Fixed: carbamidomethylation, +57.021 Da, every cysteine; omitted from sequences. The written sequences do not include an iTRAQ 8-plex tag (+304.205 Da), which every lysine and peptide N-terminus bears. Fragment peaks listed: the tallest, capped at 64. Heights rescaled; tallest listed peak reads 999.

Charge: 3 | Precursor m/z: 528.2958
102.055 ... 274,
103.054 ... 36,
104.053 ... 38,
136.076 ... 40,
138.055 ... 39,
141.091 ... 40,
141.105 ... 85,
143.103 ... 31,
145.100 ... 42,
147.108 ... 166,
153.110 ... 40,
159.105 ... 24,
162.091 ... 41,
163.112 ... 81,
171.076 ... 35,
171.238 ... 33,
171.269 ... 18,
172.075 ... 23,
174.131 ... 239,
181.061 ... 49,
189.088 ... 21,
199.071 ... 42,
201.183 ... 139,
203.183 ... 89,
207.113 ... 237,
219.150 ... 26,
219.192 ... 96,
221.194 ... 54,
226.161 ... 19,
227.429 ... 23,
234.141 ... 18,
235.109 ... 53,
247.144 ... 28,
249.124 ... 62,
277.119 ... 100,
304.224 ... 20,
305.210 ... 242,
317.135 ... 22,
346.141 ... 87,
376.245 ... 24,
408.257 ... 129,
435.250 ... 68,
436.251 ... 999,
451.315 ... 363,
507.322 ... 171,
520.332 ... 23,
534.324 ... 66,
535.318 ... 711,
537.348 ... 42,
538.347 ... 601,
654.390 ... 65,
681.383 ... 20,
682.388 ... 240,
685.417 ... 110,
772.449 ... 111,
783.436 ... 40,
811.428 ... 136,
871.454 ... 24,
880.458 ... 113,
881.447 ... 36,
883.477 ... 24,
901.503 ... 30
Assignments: 451.32 [y1] | 226.16 [y1^2] | 538.35 [y2] | 685.42 [y3] | 772.45 [y4] | 436.25 [b1] | 535.32 [b2] | 682.39 [b3] | 811.43 [b4] | 520.33 [y2-18] | 883.48 [y5-18] | 880.46 [b5-18] | 408.26 [a1] | 507.32 [a2] | 654.39 [a3] | 783.44 [a4] | 247.14 [internal VF] | 249.12 [internal FE-28] | 277.12 [internal FE] | 102.06 [Imm-E] | 104.05 [Imm-M] | 305.21 [cleaved tag]
Best match: MVFESFSK (0.99)
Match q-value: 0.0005
Neutral mass: 1581.866 Da

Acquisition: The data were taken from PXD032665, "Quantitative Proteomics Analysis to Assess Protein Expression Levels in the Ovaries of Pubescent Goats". Species: Capra hircus. Sample conditions: strain: Anhui white goat; material: ovary; itraq mix: prepubertal and pubertal ovaries. The protease here was trypsin. Note that the instrument was Q Exactive HF.